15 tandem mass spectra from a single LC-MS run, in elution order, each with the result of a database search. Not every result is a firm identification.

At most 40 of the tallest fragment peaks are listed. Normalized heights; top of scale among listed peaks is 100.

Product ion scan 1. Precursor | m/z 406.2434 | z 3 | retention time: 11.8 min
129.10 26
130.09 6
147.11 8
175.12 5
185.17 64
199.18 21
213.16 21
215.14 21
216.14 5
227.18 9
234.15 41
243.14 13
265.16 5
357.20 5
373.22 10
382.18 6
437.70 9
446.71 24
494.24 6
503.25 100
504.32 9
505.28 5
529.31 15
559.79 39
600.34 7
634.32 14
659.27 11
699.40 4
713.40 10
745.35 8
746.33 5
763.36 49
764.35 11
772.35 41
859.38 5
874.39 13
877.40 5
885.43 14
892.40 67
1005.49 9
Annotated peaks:
- 175.12: y(1)
- 265.16: y(4)++
- 357.20: y(6)++
- 373.22: b(3)-H2O
- 504.32: b(4)
- 529.31: y(4)
- 713.40: y(6)
Likeliest peptide: KVYIPSPEKR, very likely, 90%
Another precursor seems to contribute: VLLEEERDSK (3+), giving y(1) 147.11, b(2) 213.16, y(2) 234.15, y(4) 505.28, y(5) 634.32, y(6) 763.36, y(7) 892.40, y(8) 1005.49

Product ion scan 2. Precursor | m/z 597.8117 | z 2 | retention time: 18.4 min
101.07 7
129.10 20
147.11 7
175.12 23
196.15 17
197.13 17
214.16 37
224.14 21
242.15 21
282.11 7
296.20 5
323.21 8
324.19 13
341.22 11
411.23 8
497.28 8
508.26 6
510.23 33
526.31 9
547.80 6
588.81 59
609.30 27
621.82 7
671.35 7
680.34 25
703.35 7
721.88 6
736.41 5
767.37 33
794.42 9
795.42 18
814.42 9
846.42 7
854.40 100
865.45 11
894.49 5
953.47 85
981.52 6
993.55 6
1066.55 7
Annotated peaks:
- 101.07: a(1)
- 175.12: y(1)
- 214.16: a(2)
- 224.14: b(2)-H2O
- 242.15: b(2)
- 323.21: b(3)-H2O
- 324.19: b(3)-NH3
- 341.22: b(3)
- 411.23: b(4)-NH3
- 497.28: b(5)-H2O
- 510.23: y(4)
- 588.81: prec-H2O++
- 609.30: y(5)
- 680.34: y(6)
- 767.37: y(7)
- 854.40: y(8)
- 953.47: y(9)
- 1066.55: y(10)
Likeliest peptide: QLVSSAVGYDR, near certain, 99%

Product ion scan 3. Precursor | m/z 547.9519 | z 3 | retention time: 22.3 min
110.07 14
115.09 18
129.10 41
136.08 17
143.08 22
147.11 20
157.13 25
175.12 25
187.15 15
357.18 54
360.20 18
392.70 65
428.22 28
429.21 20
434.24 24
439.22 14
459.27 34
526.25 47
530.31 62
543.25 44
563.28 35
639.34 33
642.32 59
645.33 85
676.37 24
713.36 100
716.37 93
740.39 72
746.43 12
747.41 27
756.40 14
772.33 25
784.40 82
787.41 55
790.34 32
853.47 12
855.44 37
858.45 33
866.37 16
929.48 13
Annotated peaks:
- 115.09: int AA-CO
- 143.08: int AA
- 175.12: y(1)
- 360.20: y(3)
- 392.70: b(8)++
- 428.22: b(4)
- 459.27: y(4)
- 530.31: y(5)
- 543.25: b(5)
- 642.32: b(6)
- 645.33: y(6)
- 713.36: b(7)
- 716.37: y(7)
- 756.40: a(8)
- 784.40: b(8)
- 787.41: y(8)
- 855.44: b(9)
- 858.45: y(9)
- 929.48: y(10)
Likeliest peptide: RAEADVAAAAADAVNAR, near certain, 99%
Another precursor seems to contribute: KNEMEGTITLSYEK (3+), giving y(1) 147.11, y(3) 439.22, y(4) 526.25, y(5) 639.34, y(6) 740.39, b(7) 790.34, y(7) 853.47

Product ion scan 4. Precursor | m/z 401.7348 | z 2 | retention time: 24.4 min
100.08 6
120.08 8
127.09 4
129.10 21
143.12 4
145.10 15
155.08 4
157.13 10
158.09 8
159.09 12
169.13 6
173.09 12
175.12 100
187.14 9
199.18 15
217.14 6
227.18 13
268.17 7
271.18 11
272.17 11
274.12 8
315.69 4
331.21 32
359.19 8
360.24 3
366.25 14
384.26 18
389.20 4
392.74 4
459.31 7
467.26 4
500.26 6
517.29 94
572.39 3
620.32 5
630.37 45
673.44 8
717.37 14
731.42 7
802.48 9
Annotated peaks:
- 145.10: a(2)
- 155.08: b(2)-H2O
- 158.09: y(1)-NH3
- 159.09: imm(W)
- 173.09: b(2)
- 175.12: y(1)
- 268.17: b(3)-H2O
- 315.69: y(5)++
- 331.21: y(3)
- 500.26: y(4)-NH3
- 517.29: y(4)
- 630.37: y(5)
- 731.42: y(6)
Likeliest peptide: ATIWGVR, near certain, 99%
Another precursor seems to contribute: GVLMETIVGKR (3+), giving y(3) 360.24, y(4) 459.31, y(5) 572.39, y(6) 673.44, y(7) 802.48

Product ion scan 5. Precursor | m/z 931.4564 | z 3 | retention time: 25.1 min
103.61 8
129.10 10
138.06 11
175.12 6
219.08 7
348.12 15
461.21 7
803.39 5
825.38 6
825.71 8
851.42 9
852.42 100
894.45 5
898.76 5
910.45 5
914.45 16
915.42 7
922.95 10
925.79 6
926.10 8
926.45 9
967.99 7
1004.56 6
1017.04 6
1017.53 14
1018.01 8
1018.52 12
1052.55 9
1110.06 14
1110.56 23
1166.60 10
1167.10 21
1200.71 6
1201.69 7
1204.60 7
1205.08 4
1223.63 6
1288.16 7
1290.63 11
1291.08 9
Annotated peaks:
- 129.10: y(1)-H2O
- 925.79: prec-NH3+++
- 1018.01: y(17)++
- 1018.52: y(17)++ 13C
Likeliest peptide: VNGDGEWTFAAKNNLDHDYKQELK, toss-up, 60%

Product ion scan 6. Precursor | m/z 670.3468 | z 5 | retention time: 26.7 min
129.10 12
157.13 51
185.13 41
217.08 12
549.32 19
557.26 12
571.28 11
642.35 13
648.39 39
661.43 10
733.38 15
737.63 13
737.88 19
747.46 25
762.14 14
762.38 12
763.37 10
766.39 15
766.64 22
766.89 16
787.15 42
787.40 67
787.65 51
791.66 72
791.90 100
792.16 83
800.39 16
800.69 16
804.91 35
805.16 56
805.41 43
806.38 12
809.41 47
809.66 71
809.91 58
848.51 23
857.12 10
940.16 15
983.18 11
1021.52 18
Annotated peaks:
- 157.13: a(2)
- 185.13: b(2)
- 549.32: y(4)
- 642.35: y(10)-NH3++
- 648.39: y(5)
- 733.38: y(18)+++
- 747.46: y(6)
- 848.51: y(7)
- 940.16: y(23)+++
- 983.18: y(24)+++
- 1021.52: y(25)+++
Likeliest peptide: IATDESYVDREGNKVDRVEWHTVVVFQR, very likely, 90%

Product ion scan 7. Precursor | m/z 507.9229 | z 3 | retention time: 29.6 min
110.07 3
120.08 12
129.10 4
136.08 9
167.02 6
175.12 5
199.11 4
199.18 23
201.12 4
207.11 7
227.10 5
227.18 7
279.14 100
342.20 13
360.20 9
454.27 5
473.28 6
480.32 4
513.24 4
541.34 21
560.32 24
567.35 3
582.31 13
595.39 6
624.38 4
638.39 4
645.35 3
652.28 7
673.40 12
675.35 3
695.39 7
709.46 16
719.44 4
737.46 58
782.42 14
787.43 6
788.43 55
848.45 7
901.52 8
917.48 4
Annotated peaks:
- 110.07: imm(H)
- 120.08: imm(F)
- 175.12: y(1)
- 582.31: y(5)
- 695.39: y(6)
Likeliest peptide: GSETFSAFLAQAHR, toss-up, 60%
Another precursor seems to contribute: LLDISLGGAR (2+), giving b(2) 227.18, b(3) 342.20, y(4) 360.20, y(5) 473.28, y(6) 560.32, y(7) 673.40, y(8) 788.43

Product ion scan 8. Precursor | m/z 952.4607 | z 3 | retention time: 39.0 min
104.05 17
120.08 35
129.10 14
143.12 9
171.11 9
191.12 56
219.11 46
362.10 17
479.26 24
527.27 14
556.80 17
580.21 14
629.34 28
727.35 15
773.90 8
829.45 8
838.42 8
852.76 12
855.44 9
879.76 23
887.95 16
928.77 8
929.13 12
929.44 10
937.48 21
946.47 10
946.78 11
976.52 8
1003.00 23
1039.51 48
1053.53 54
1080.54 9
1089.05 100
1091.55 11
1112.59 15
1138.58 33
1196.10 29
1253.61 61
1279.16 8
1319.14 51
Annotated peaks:
- 104.05: imm(M)
- 120.08: imm(F)
- 143.12: int VA-CO
- 171.11: int VA
- 191.12: a(2)
- 219.11: b(2)
- 362.10: int MDD
- 527.27: y(5)
- 556.80: y(11)++
- 580.21: b(5)
- 727.35: y(7)
- 773.90: y(14)++
- 838.42: y(15)++
- 855.44: y(8)
- 879.76: y(24)+++
- 887.95: y(16)++
- 937.48: y(17)++
- 946.78: prec-NH3+++
- 1003.00: y(18)++
- 1053.53: y(19)++
- 1080.54: y(20)-NH3++
- 1089.05: y(20)++
- 1112.59: y(11)
- 1138.58: y(21)++
- 1196.10: y(22)++
- 1253.61: y(23)++
- 1319.14: y(24)++
Likeliest peptide: AFMDDVATMVVERYDGSLKAEHGTGR, near certain, 99%

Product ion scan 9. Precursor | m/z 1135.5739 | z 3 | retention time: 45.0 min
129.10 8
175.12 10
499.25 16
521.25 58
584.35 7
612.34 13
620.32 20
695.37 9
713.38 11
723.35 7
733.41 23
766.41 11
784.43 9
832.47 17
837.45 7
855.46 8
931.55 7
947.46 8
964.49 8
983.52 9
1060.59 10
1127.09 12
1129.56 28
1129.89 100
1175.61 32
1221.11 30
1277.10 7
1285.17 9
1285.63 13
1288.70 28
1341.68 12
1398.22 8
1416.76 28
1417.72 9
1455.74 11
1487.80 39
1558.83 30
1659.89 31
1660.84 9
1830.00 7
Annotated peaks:
- 175.12: y(1)
- 723.35: b(7)
- 947.46: b(9)-NH3
- 964.49: b(9)
- 1129.56: prec-H2O+++
- 1129.89: prec-NH3+++
- 1221.11: y(24)++
- 1341.68: y(26)++
- 1398.22: y(27)++
- 1455.74: y(28)++
Likeliest peptide: QSAAHDIIQPGAAESEVARLDEAAAQVASDLDR, toss-up, 60%
Another precursor seems to contribute: ALADAGLTAAQIDEVVLVGGMTR (2+), giving b(6) 499.25, y(5) 521.25, b(7) 612.34, y(6) 620.32, b(8) 713.38, y(7) 733.41, b(9) 784.43, y(8) 832.47, b(10) 855.46, y(9) 931.55, b(11) 983.52, y(10) 1060.59, y(11) 1175.61, y(12) 1288.70, y(13) 1416.76, y(14) 1487.80, y(15) 1558.83, y(16) 1659.89, y(18) 1830.00

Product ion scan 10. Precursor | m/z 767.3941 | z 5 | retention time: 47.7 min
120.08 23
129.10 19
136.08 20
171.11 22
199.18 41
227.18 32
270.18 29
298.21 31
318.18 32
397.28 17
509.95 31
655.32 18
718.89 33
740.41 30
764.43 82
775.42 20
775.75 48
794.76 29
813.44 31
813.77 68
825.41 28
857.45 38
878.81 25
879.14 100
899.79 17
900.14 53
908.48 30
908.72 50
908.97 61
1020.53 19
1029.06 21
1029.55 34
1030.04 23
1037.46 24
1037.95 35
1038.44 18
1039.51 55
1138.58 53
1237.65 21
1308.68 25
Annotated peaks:
- 509.95: y(14)+++
- 764.43: y(14)++
- 1020.53: y(19)-NH3++
- 1029.06: y(19)++
Likeliest peptide: TTGNDLEERMESVKDALESSIPGIIAEKEEISSVR, toss-up, 60%

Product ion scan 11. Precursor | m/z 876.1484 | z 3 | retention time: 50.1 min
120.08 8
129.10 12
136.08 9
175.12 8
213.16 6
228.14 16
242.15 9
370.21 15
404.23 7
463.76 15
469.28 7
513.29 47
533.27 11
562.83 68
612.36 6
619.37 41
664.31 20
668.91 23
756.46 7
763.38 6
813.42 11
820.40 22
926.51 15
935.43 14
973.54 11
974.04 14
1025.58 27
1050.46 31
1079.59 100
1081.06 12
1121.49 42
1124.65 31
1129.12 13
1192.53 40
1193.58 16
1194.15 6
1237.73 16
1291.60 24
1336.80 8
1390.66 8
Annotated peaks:
- 120.08: imm(F)
- 175.12: y(1)
- 242.15: b(3)
- 370.21: b(4)
- 469.28: b(5)
- 619.37: y(11)-NH3++
- 756.46: y(13)++
- 926.51: b(17)++
- 973.54: y(17)++
- 974.04: y(17)++ 13C
- 1079.59: y(19)++
- 1129.12: y(20)++
- 1237.73: y(11)-NH3
Likeliest peptide: AAVQVPDATFDAWRLPLPFLATAR, very likely, 90%

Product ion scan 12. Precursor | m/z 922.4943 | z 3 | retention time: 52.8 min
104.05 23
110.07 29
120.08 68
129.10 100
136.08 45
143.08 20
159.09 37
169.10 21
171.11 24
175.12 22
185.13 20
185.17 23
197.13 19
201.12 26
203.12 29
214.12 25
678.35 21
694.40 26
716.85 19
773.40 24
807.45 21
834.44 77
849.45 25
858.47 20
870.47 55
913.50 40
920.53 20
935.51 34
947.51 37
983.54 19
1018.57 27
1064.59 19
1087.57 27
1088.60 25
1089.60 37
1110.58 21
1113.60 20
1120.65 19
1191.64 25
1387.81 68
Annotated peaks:
- 104.05: imm(M)
- 110.07: imm(H)
- 129.10: y(1)-H2O
- 171.11: b(2)
- 678.35: y(6)
- 716.85: b(14)-H2O++
- 773.40: b(15)-H2O++
- 834.44: y(8)
- 935.51: b(9)
- 947.51: y(9)
- 1018.57: y(10)
- 1089.60: y(11)
Likeliest peptide: AVLVLGHMNPDTDSIIAAIGVADLMTK, very likely, 90%

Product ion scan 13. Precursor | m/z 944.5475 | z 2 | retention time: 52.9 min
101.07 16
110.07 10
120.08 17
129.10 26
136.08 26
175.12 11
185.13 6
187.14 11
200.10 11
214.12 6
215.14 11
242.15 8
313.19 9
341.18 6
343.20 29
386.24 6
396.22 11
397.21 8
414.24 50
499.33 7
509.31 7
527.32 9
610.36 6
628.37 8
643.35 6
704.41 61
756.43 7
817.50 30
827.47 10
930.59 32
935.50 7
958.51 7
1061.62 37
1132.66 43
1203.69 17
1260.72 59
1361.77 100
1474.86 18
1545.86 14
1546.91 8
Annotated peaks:
- 101.07: imm(Q)
- 120.08: imm(F)
- 175.12: y(1)
- 185.13: int AI
- 187.14: a(2)
- 200.10: int QA
- 215.14: b(2)
- 242.15: int LQ
- 313.19: int LQA
- 343.20: b(3)
- 386.24: a(4)
- 396.22: b(4)-H2O
- 397.21: b(4)-NH3
- 414.24: b(4)
- 499.33: a(5)
- 509.31: b(5)-H2O
- 527.32: b(5)
- 610.36: b(6)-H2O
- 628.37: b(6)
- 704.41: y(6)
- 756.43: b(8)
- 817.50: y(7)
- 827.47: b(9)
- 930.59: y(8)
- 958.51: b(10)
- 1061.62: y(9)
- 1132.66: y(10)
- 1203.69: y(11)
- 1260.72: y(12)
- 1361.77: y(13)
- 1474.86: y(14)
Likeliest peptide: TLQAITGAAMLLPTALFR, near certain, 99%

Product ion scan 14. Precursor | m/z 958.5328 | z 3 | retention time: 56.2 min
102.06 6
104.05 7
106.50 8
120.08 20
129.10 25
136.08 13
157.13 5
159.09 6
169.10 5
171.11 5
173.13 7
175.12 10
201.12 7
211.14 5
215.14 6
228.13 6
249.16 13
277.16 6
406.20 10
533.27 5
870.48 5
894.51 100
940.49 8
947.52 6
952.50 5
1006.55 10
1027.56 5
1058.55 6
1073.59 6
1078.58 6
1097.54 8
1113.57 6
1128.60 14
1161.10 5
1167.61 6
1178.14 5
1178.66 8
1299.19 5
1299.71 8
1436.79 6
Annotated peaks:
- 102.06: imm(E)
- 120.08: imm(F)
- 136.08: imm(Y)
- 175.12: y(1)
- 249.16: a(2)
- 277.16: b(2)
- 406.20: b(3)
- 952.50: prec-H2O+++
- 1027.56: y(17)++
- 1128.60: y(19)++
- 1167.61: y(9)
- 1178.14: y(20)++
- 1299.19: y(22)++
- 1436.79: y(12)
Likeliest peptide: YIELVTTVEYLIGLVTEEKKETFR, very likely, 90%

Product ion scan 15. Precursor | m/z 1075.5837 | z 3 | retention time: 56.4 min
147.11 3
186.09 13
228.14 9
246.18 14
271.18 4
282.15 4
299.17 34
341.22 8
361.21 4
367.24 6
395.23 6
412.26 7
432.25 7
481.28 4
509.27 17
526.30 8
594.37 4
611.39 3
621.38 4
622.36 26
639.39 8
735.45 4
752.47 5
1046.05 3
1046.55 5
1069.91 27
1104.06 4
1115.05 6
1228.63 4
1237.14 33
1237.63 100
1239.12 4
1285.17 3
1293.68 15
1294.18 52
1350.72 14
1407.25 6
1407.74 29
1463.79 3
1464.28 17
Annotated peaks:
- 147.11: y(1)
- 186.09: b(2)
- 228.14: int IN
- 246.18: y(2)
- 271.18: a(3)
- 282.15: b(3)-NH3
- 299.17: b(3)
- 341.22: int IIN
- 361.21: y(3)
- 395.23: b(4)-NH3
- 412.26: b(4)
- 432.25: y(4)
- 509.27: b(5)-NH3
- 526.30: b(5)
- 611.39: a(6)
- 621.38: b(6)-H2O
- 622.36: b(6)-NH3
- 639.39: b(6)
- 735.45: b(7)-NH3
- 752.47: b(7)
- 1046.05: y(20)++
- 1046.55: y(20)++ 13C
- 1069.91: prec-NH3+++
- 1228.63: y(24)-NH3++
- 1237.14: y(24)++
- 1285.17: y(25)-NH3++
- 1293.68: y(25)++
- 1407.25: y(27)++
- 1463.79: y(28)++
Likeliest peptide: QGIINILPAVDELVDRVAGEFTSGNAIADVK, very likely, 90%

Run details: Species in the dataset: Nitratidesulfovibrio vulgaris str. Hildenborough and Methanococcus maripaludis S2. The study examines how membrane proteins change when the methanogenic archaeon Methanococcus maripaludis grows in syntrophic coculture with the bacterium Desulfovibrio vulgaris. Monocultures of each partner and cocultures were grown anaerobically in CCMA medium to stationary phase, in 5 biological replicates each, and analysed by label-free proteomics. Sample conditions: material: whole cells; medium: CCMA medium, anaerobic, 37 °C; time: stationary phase. The protease here was trypsin. Instrument: Orbitrap Exploris 480, HCD.